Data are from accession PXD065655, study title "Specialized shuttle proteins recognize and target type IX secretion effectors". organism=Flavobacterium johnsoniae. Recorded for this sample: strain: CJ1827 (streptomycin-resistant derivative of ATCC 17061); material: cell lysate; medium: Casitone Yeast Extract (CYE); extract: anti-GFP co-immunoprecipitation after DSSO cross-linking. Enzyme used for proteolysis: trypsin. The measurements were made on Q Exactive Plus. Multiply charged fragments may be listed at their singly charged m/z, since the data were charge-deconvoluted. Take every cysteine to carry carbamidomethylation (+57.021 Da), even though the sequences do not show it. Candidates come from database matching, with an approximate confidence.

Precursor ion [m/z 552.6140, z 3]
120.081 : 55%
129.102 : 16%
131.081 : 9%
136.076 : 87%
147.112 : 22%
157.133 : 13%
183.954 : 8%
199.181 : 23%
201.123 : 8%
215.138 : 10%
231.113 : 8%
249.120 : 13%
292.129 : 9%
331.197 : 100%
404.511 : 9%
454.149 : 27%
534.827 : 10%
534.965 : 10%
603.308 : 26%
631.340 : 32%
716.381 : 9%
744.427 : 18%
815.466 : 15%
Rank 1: YDSAYQLAINSVPSK
Certainty: 90%
Precursor mass error: -0.0 ppm
Explained intensity: 56%
Backbone bonds with an ion: 5 of 14
Protein match: Beta-barrel assembly machine subunit BamD (SAMN05444388_104107, A0A1M5MAH7)
Protein's organism: Flavobacterium johnsoniae
Measured neutral mass: 1654.820 Da
Order not shown by the fragments: Y1-L7, N10-V12, P13-S14
Matched peaks:
129.10  y_1-H2O
136.08  immonium Y
147.11  y_1
292.13  int. YQ
331.20  y_3
631.34  y_6
744.43  y_7
815.47  y_8